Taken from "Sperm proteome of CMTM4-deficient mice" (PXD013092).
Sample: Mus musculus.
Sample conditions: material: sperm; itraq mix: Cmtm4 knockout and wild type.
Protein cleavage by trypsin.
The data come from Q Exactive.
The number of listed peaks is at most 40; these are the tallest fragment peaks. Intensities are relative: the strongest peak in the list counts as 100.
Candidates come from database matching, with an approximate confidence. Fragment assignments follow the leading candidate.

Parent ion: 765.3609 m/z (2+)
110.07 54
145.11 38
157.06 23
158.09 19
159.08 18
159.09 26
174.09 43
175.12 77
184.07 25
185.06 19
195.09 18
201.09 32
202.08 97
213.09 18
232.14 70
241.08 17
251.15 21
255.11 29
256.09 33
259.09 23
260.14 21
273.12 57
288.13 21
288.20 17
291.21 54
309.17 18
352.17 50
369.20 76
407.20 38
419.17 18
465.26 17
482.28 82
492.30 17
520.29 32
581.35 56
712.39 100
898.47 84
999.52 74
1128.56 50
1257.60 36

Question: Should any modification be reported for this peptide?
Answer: None to report.

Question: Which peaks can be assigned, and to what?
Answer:
175.12  y1 +R
232.14  y2 +G
369.20  y3 +H
482.28  y4 +I
581.35  y5 +V
712.39  y6 +M
898.47  y7 +W
999.52  y8 +T
1128.56  y9 +E
1257.60  y10 +E
202.08  b2 +NS
273.12  b3 +A
158.09  y1-NH3
352.17  y3-NH3
465.26  y4-NH3
184.07  b2-H2O
185.06  b2-NH3
255.11  b3-H2O
256.09  b3-NH3
174.09  a2
159.08  int SA
195.09  int HG
201.09  int AE
241.08  int EE-H2O
251.15  int IH
259.09  int EE
260.14  int TW-CO
288.13  int TW
419.17  int TWM
110.07  immonium H
159.09  immonium W

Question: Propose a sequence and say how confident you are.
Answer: NSAEETWMVIHGR (99%)

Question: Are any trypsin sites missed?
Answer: The peptide contains none.

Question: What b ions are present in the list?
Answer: b2 and b3.